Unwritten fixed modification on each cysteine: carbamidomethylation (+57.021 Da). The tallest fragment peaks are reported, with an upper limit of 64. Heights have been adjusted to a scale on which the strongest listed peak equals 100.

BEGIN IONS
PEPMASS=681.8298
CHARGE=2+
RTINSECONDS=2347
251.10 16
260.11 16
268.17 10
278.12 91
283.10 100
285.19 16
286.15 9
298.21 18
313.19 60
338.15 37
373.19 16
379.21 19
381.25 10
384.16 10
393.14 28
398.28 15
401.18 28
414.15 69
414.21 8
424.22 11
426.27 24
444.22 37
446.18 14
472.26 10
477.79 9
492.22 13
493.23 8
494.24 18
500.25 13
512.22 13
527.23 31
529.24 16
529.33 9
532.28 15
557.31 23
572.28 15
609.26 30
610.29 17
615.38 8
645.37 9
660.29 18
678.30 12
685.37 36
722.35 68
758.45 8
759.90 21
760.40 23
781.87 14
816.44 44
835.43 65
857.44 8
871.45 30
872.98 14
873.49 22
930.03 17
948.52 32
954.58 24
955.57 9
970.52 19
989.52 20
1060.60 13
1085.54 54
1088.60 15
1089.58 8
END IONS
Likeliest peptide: IGAALMQWVDVC (prob. 99%)
Modified residues: only the fixed ones | Elemental formula: C60H95N15O17S2 | Calculated monoisotopic mass: 1361.6472 Da | Error: -1.6 ppm | Backbone bonds with an ion: 7 of 11 | Order not shown by the fragments: I1-A4, V11-C12
Peaks accounted for:
278.12 → y2
393.14 → y3
492.22 → y4
678.30 → y5
313.19 → b4
426.27 → b5
557.31 → b6
685.37 → b7
871.45 → b8
970.52 → b9
1085.54 → b10
260.11 → y2-H2O
660.29 → y5-H2O
285.19 → a4
398.28 → a5
373.19 → int(LMQ)
401.18 → int(WVD)
446.18 → int(MQW)
500.25 → int(WVDV)
529.24 → int(QWVD)

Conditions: The sample derives from Myxococcus xanthus DK 1622. Sample details: strain: DK1622 background; material: cells. Proteins were proteolysed with trypsin. The measurements used Orbitrap Exploris 480 as the mass spectrometer and HCD for fragmentation.